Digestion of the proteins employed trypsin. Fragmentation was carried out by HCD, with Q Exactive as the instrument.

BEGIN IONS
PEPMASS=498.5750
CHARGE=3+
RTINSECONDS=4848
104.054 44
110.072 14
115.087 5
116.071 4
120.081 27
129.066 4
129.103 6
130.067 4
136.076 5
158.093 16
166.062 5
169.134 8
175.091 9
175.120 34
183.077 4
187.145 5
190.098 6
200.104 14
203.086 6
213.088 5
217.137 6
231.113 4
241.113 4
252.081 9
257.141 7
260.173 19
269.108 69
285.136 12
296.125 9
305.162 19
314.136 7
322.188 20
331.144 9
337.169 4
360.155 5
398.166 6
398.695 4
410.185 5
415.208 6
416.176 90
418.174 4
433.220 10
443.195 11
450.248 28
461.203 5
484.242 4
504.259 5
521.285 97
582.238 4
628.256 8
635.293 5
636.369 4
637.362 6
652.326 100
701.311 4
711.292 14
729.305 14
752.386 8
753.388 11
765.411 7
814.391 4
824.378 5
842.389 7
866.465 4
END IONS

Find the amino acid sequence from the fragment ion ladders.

With m/z 498.5750 and charge 3+, the precursor has a neutral mass of 1492.703 Da.

For the y series, read from the C-terminus and start from water plus a proton (19.018):
y1 175.120: +156.102 = R
y2 322.188: +147.068 = F
y3 450.248: +128.060 = Q
y4 521.285: +71.037 = A
y5 652.326: +131.041 = M
y6 765.411: +113.085 = L/I
y7 866.465: +101.054 = T
The last y ion falls 627.25 short of MH+, which corresponds to a gap that this step does not resolve

b ions read from the N-terminal end; the starting point is a proton (1.007):
b2 269.108: +268.101 = possibly H + M (order not shown)
b3 416.176: +147.068 = F
b5 628.256: +212.080 = possibly D + P (order not shown)
b6 729.305: +101.049 = T
b7 842.389: +113.084 = L/I

So far the sequence reads (268.101 Da)F(212.080 Da)TLMAQFR, with masses in place of the unread parts. L stands for leucine or isoleucine, which have the same mass.

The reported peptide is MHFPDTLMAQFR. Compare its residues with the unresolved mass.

268.101 Da is MH, whose residues add up to 268.099.
212.080 Da is PD, whose residues add up to 212.080.
Whole peptide: calculated 1492.696 Da, measured 1492.703.

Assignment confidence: 0.99
Assignments:
  104.054 imm. M
  110.072 imm. H
  120.081 imm. F
  158.093 y1-NH3
  175.091 int. MA-CO
  175.120 y1
  200.104 int. AQ
  203.086 int. MA
  213.088 int. PD
  241.113 a2
  257.141 int. HF-CO
  269.108 b2
  285.136 int. HF
  296.125 int. PDT-H2O
  305.162 y2-NH3
  314.136 int. PDT
  322.188 y2
  331.144 int. MAQ
  360.155 int. FPD
  398.166 b3-H2O
  416.176 b3
  433.220 y3-NH3
  450.248 y3
  461.203 int. FPDT
  504.259 y4-NH3
  521.285 y4
  628.256 b5
  635.293 y5-NH3
  652.326 y5
  701.311 a6
  711.292 b6-H2O
  729.305 b6
  765.411 y6
  814.391 a7
  824.378 b7-H2O
  842.389 b7
  866.465 y7